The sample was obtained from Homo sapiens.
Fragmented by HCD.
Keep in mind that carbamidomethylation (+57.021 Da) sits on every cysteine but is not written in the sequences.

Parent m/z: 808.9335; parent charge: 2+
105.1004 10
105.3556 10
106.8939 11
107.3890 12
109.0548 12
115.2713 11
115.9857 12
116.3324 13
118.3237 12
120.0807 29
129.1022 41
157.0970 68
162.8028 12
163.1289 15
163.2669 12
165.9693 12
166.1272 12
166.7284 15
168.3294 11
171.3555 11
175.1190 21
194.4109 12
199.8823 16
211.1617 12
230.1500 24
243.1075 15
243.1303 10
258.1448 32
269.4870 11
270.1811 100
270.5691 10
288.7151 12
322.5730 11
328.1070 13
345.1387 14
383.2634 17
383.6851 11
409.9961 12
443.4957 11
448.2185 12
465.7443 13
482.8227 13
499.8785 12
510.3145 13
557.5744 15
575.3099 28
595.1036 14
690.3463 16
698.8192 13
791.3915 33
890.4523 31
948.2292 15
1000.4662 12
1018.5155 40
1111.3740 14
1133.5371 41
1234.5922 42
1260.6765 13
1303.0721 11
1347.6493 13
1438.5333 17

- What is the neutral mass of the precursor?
  1615.852 Da, obtained as 2 × (m/z − 1.00728).

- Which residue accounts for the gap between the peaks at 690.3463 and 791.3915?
  For a gap of 101.0452, the match is threonine (T), with residue mass 101.0477.

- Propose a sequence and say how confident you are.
  [Carbamyl]-LLLTDGAVTDVEATR 99%

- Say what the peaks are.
  a1 at 129.1022, b1 at 157.0970, y1 at 175.1190, b2 at 270.1811, internal-TDGA at 345.1387, b3 at 383.2634, y5 at 575.3099, y6 at 690.3463, y7 at 791.3915, y8 at 890.4523, y10 at 1018.5155, y11 at 1133.5371, y12 at 1234.5922, y13 at 1347.6493

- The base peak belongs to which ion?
  Peak at m/z 270.1811, assigned b2: the first 2 residues (LL), charge 1+.

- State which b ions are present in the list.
  b1, b2 and b3.

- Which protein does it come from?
  Copine-1 (CPNE1, Q99829), residues 418 to 432.

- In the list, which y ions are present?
  y1, y5, y6, y7, y8, y10, y11, y12 and y13.